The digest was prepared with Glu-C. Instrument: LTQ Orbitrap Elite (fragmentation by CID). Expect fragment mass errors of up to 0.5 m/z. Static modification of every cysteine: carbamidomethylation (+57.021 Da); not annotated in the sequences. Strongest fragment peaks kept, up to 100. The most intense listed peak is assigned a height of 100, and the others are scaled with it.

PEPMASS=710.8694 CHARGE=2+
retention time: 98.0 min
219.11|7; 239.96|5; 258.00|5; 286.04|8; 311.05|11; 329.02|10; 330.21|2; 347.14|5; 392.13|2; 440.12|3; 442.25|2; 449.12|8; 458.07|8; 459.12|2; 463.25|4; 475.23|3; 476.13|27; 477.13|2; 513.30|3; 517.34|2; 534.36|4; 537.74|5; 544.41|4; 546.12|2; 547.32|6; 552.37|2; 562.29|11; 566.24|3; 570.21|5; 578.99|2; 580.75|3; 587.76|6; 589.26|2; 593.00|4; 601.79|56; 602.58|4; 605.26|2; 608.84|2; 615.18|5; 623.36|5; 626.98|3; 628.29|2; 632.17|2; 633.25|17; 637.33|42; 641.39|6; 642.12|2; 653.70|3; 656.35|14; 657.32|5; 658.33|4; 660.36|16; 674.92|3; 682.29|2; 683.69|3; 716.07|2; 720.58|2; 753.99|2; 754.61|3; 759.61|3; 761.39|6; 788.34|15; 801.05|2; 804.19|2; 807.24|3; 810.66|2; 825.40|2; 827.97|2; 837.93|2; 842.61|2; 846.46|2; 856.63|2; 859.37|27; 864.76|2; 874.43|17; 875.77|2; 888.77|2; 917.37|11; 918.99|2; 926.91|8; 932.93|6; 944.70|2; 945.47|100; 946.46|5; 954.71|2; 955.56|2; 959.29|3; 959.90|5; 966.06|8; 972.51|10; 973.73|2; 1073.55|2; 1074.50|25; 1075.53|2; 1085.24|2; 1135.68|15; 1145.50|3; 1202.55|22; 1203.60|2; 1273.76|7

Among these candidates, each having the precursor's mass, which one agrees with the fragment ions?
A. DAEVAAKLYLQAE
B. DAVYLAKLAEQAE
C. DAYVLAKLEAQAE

Candidate B: DAVYLAKLAEQAE.

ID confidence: high
Peak annotations: 945.47: b9, 601.79: b11++, 637.33: b12++, 476.13: y4, 859.37: y8, 1074.50: b10, 1202.55: b11, 633.25: b6, 874.43: b8, 660.36: y6, 1135.68: y10, 788.34: y7, 562.29: b5, 329.02: y3-H2O, 972.51: y9, 458.07: y4-H2O, 449.12: b4, 286.04: b3, 219.11: y2, 1273.76: b12, 761.39: b7, 946.46: b9 isotope, 258.00: a3, 615.18: b6-H2O, 347.14: y3, 1075.53: b10 isotope, 1203.60: b11 isotope, 477.13: y4 isotope